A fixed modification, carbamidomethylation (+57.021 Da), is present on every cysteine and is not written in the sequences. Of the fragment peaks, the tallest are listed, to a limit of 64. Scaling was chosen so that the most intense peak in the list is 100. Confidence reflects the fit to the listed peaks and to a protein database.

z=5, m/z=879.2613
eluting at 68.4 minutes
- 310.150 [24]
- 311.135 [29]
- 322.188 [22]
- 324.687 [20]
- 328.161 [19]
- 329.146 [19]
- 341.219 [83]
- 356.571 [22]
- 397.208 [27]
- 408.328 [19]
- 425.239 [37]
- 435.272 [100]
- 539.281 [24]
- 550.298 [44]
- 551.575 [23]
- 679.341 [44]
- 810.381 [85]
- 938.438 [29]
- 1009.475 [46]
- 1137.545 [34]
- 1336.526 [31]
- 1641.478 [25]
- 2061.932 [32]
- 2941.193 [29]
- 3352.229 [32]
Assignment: LAPLADNMQAQLKPLAENMQAQLKPLVDNVQAQMEDLFR (60%)
Explained peaks:
y2: 322.19
internal-QAQ: 328.16
internal-VDN: 329.15
internal-PLAD: 397.21
internal-PLVD: 425.24
y3: 435.27
internal-PLVDN: 539.28
y4: 550.30
y5: 679.34
y6: 810.38
y7: 938.44
y8: 1009.48
y9: 1137.55

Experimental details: Digestion protease: trypsin. The spectra come from Q Exactive, and fragmentation was by HCD.